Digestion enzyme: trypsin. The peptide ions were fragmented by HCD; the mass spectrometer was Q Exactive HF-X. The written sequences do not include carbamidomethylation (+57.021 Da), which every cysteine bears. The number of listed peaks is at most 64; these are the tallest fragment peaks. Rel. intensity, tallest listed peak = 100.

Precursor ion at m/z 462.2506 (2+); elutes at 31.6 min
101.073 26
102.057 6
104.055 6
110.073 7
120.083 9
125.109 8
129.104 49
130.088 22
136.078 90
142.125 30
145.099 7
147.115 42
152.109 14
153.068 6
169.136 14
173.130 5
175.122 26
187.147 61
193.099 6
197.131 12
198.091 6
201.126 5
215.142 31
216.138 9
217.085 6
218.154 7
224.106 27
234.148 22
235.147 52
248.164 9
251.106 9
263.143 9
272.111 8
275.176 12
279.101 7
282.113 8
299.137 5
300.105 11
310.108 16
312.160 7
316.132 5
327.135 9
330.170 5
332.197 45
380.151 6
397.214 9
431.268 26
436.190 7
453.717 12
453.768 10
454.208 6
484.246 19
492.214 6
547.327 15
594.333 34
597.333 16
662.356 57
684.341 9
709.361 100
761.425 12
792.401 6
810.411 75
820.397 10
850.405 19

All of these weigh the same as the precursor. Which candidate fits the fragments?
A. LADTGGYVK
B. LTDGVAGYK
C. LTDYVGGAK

(C)
Looking at matched b and y ions, we get 2 for A, 6 for B and 11 for C.

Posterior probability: 99%
Ions assigned:
y1	147.115
y2	218.154
y3	275.176
y4	332.197
y5	431.268
y5++	216.138
y6	594.333
y7	709.361
y8	810.411
b2	215.142
b3	330.170
y1-H2O	129.104
y1-NH3	130.088
y2-NH3	201.126
y8-H2O	792.401
b2-H2O	197.131
b3-H2O	312.160
a2	187.147
int. TD	217.085
int. YV-CO	235.147
int. DY-CO	251.106
int. YV	263.143
int. DY	279.101
int. TDY	380.151
Y immonium	136.078